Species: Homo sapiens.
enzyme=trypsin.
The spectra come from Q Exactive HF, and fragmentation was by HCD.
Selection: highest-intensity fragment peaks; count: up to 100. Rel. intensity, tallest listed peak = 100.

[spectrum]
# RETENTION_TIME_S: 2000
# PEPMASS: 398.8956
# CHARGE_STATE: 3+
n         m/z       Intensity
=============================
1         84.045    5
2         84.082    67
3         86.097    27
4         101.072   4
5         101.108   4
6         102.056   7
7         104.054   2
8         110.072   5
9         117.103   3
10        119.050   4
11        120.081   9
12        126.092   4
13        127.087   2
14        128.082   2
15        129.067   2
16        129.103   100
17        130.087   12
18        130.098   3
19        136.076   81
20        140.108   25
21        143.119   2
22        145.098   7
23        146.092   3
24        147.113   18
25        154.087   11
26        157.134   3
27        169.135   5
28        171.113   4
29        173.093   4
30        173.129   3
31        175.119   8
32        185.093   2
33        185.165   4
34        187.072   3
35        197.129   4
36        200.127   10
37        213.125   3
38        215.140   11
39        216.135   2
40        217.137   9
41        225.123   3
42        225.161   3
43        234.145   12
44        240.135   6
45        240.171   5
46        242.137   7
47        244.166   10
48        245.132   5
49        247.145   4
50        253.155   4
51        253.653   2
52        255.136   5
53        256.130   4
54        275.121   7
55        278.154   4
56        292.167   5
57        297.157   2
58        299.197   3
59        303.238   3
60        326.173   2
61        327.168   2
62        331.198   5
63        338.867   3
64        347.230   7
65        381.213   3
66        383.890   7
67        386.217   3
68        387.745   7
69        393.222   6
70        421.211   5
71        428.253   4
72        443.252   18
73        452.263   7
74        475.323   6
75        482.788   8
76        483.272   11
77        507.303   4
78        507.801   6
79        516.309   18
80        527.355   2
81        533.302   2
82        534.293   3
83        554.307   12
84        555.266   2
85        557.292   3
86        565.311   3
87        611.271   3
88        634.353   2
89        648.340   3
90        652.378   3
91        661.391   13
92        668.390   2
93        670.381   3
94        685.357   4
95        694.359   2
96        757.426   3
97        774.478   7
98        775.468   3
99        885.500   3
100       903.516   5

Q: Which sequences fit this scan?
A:
* YKELGEKLSK (confidence 99%)

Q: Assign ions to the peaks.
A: 147.113 y1; 234.145 y2; 347.230 y3; 475.323 y4; 661.391 y6; 331.198 y6 2+; 774.478 y7; 387.745 y7 2+; 903.516 y8; 452.263 y8 2+; 516.309 y9 2+; 292.167 b2; 421.211 b3; 534.293 b4; 129.103 y1-H2O; 130.087 y1-NH3; 216.135 y2-H2O; 885.500 y8-H2O; 443.252 y8-H2O 2+; 507.303 y9-H2O 2+; 507.801 y9-NH3 2+; 393.222 precursor-NH3 3+; 428.253 int. KELG; 84.045 Imm-E-H2O; 84.082 Imm-K-NH3; 86.097 Imm-L/I; 101.108 Imm-K; 102.056 Imm-E; 136.076 Imm-Y

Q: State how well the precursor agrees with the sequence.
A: Since the calculated m/z is 398.8958, the error works out to -0.5 ppm.